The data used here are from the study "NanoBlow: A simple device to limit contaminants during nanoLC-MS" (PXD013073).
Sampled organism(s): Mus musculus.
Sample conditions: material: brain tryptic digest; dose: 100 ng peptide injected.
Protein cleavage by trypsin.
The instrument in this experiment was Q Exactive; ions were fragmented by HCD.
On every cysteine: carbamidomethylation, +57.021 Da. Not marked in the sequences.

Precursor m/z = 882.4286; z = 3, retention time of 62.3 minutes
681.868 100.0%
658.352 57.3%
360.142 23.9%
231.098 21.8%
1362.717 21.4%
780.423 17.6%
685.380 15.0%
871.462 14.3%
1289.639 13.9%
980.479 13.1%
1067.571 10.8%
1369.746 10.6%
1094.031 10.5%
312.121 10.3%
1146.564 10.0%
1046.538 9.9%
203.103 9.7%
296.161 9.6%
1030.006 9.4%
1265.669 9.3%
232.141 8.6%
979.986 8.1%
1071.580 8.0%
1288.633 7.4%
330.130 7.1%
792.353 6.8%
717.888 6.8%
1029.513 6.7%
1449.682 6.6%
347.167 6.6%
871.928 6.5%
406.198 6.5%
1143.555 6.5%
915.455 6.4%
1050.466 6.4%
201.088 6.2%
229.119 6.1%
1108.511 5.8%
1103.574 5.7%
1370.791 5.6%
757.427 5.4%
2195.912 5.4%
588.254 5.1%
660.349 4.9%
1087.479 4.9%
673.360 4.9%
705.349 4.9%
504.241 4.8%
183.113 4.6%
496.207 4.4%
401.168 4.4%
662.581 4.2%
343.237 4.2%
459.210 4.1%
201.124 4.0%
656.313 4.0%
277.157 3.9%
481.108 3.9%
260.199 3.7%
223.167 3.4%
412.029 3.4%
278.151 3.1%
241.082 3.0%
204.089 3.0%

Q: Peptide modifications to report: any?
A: No reportable modification.

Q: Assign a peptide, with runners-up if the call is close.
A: TEEVEVESEEDPILEHPPENPVK
Match confidence: 99%

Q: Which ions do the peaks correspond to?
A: {"y3": 343.237, "y7": 780.423, "y9": 1046.538, "y12": 1369.746, "y12++": 685.380, "y15++": 871.928, "y16++": 915.455, "y17++": 979.986, "y18++": 1029.513, "y19++": 1094.031, "y20++": 1143.555, "b2": 231.098, "b3": 360.142, "b4": 459.210, "b5": 588.254, "a2": 203.103, "y17++ M+1": 980.479, "y18++ M+1": 1030.006}

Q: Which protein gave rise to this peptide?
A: Protein IMPACT (Impact, O55091), residues 130 to 152.